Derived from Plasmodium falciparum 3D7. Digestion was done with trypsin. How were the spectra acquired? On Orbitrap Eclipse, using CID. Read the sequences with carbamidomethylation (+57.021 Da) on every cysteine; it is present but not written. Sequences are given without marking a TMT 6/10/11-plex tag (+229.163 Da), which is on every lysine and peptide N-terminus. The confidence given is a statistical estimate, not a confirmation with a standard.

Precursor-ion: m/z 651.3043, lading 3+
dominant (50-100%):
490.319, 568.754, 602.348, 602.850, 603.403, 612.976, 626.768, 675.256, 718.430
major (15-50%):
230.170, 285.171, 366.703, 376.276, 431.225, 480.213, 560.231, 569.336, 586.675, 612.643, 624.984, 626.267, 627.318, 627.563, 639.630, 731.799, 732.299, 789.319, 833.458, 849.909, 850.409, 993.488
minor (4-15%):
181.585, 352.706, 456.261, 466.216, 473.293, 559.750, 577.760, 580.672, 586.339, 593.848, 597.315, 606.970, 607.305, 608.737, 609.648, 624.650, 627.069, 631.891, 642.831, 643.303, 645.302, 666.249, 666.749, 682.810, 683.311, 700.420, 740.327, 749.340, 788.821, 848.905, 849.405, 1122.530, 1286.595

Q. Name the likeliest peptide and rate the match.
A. RNS[Phospho]YECDDLNK
Confidence: 99%
Also possible: none

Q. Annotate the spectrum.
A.
mz,ion
603.403,y3
568.754,b7-H3PO4++
490.319,y2
718.430,y4
675.256,b8++
626.768,b8-H3PO4++ isotope
626.267,b8-H3PO4++
480.213,b5++
732.299,b9++ isotope
376.276,y1
993.488,y6
731.799,b9++
366.703,b4-H3PO4++
285.171,b3-H3PO4++
560.231,b6++
833.458,y5
789.319,b10++ isotope
569.336,b3-H3PO4
230.170,cleaved tag
431.225,b5-H3PO4++
788.821,b10++
683.311,b9-H3PO4++ isotope
645.302,precursor-H2O+++
682.810,b9-H3PO4++
666.749,b8-NH3++
1122.530,y7
473.293,y2-NH3
608.737,b7-H2O++
643.303,y8++
666.249,b8-H2O++
700.420,y4-H2O

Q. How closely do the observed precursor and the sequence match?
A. The computed m/z is 651.3044; the error is therefore -0.1 ppm.

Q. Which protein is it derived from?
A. t-SNARE coiled-coil homology domain-containing protein (PF3D7_1427300, Q8ILJ1), residues 1016 to 1026.